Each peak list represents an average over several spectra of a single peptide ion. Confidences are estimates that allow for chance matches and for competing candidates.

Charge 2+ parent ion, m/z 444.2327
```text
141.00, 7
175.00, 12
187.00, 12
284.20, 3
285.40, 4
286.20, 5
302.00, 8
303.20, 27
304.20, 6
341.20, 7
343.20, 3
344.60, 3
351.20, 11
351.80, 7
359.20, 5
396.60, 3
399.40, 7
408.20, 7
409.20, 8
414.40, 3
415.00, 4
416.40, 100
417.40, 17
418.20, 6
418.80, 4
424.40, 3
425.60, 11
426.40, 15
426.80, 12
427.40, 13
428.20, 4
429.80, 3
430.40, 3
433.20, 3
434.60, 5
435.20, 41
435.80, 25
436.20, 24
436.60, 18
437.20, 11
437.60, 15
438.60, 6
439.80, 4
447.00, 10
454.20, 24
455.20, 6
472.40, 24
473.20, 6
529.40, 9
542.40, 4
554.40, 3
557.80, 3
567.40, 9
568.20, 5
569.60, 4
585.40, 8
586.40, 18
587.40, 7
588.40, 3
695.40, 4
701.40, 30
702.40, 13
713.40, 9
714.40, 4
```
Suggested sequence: ADDGLLQR (0.99)
Modified residues: none
Formula: C36H62N12O14
Calculated mass: 886.4508 Da
Explained intensity: 55%
Cleavages seen: 6 of 7
Explained peaks:
175.00	y1
187.00	b2
284.20	b3-H2O
286.20	y2-NH3
303.20	y2
341.20	b4-H2O
351.20	y6++
359.20	b4
416.40	y3
417.40	y3 M+1
435.20	parent-H2O++
454.20	b5-H2O
455.20	b5-H2O M+1
529.40	y4
567.40	b6-H2O
585.40	b6
586.40	y5
587.40	y5 M+1
695.40	b7-H2O
701.40	y6
702.40	y6 M+1
713.40	b7
714.40	b7 M+1

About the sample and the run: This sample is of Danio rerio origin. Spectra were acquired by CID fragmentation. Expect fragment mass errors of up to 0.5 m/z.